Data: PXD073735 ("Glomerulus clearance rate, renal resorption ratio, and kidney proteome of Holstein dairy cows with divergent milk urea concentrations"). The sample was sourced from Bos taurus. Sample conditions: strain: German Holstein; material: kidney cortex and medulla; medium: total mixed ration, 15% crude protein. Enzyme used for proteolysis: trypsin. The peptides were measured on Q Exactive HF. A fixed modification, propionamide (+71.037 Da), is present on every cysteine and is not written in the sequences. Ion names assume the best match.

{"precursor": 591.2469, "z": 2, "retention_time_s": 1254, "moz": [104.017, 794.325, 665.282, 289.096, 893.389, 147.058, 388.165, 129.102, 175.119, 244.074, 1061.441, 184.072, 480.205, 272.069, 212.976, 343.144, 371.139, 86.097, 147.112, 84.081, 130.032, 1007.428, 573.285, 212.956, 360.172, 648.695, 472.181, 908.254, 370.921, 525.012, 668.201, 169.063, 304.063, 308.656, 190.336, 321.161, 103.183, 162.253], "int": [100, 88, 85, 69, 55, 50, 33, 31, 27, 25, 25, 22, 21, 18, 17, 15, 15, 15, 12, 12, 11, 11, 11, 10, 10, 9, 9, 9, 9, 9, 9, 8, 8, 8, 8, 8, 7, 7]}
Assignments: 147.058 (a1+), 175.119 (y1+), 272.069 (b2-NH3+), 289.096 (b2+), 360.172 (a3+), 371.139 (b3-NH3+), 388.165 (b3+), 480.205 (y3+), 665.282 (y5+), 794.325 (y6+), 893.389 (y7+), 1007.428 (y8+)
Likeliest peptide: CNVEGQCMR (99%)
Modifications: only the fixed ones
Formula: C44H76N16O16S3
Precursor error: +0.4 ppm
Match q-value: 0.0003
Organism: Bos taurus
Observed mass: 1180.479 Da